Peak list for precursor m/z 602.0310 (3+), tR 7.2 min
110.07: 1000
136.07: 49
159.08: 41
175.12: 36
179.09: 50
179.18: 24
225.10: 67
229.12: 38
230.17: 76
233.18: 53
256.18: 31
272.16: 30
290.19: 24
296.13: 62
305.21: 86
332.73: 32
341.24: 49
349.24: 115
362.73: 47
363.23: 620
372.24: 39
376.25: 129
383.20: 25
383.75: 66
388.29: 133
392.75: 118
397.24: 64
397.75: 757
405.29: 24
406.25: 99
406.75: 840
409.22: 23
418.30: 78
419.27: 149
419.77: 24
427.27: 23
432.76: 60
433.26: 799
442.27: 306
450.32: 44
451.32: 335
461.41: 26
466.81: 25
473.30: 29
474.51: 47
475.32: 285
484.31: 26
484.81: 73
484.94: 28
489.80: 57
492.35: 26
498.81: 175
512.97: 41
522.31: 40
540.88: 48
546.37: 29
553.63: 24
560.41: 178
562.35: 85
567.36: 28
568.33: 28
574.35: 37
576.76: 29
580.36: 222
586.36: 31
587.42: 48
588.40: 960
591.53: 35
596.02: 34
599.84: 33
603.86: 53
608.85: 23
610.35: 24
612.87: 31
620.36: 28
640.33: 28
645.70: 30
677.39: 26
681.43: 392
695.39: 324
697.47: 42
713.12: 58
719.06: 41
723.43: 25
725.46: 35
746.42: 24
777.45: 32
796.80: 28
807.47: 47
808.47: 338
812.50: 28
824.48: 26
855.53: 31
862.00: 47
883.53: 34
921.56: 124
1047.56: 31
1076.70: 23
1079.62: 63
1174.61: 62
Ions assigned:
immonium H	110.07
internal SA	159.08
internal HS	225.10
internal LD	229.12
internal SAL	272.16
internal HSA	296.13
intact tag	305.21
b4^2+	363.23
b5-H2O^2+	397.75
b5^2+	406.75
internal IHSA	409.22
b1	418.30
b6-H2O^2+	433.26
b6^2+	442.27
y1	451.32
b2	475.32
b7-H2O^2+	489.80
b7^2+	498.81
a3	560.41
y2-H2O	562.35
y2	580.36
b3	588.40
prec-H2O^3+	596.02
y8-H2O^2+	599.84
b9-H2O^2+	603.86
y8^2+	608.85
b9^2+	612.87
b10^2+	677.39
y3	695.39
a4	697.47
b4	725.46
y4	808.47
b5	812.50
a6	855.53
b6	883.53
y5	921.56
y7	1079.62
Peptide candidates:
- [+304.2071]-LGIHSALLDEK[+304.2071] [0.99]
Chemical formula: C69[13C]14H140N16[15N]4O23 | Matched intensity: 72% | Bond coverage: 10 of 10 | Taxon: Homo sapiens | Neutral mass: 1803.071 Da | Order taken from the database: none

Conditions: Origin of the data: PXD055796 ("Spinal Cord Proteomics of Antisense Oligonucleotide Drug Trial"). Organism of origin: Homo sapiens. Recorded for this sample: run type: fraction series; material: spinal cord tissue; extract: high-pH reversed-phase peptide fraction; fraction: 05. Digest: trypsin. Acquired on Orbitrap Astral with HCD.